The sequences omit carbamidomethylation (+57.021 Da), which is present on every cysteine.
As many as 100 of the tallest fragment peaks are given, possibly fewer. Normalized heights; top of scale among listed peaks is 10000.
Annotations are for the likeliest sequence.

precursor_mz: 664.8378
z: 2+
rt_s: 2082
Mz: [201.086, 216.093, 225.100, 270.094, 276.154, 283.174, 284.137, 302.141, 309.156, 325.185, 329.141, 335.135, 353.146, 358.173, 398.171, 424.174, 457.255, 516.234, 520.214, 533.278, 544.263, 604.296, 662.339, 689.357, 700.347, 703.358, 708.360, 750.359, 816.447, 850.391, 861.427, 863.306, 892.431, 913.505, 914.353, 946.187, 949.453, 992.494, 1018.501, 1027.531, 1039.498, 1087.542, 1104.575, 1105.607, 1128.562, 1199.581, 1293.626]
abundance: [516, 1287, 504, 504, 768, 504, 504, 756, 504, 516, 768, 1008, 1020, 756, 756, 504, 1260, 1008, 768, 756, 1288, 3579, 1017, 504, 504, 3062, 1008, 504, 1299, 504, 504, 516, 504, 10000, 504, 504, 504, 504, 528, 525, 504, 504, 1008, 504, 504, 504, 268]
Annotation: 913.505 = y8, 604.296 = y5, 703.358 = y6, 816.447 = y7, 457.255 = y8²⁺, 516.234 = y4-NH3, 708.360 = b7-NH3, 276.154 = y2, 398.171 = b4-H2O, 1027.531 = y9, 201.086 = b2, 325.185 = internal-NPL
Leading candidate: EATNPLVAQEEK, probability 99%
Mods: none; Molecular formula: C56H93N15O22; Monoisotopic mass: 1327.6620 Da; Error: -0.7 ppm; Intensity explained: 52%

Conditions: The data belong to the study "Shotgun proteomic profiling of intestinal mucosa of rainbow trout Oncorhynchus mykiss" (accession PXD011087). Sampled organism(s): Oncorhynchus mykiss. Conditions of this sample: material: posterior intestinal mucosa; treatment: Yersinia ruckeri biotype 2 (A7959-11) bath exposure; time: 3 days post exposure; extract: FASP tryptic digest. Proteolysis was carried out with trypsin. MS used: TripleTOF 5600.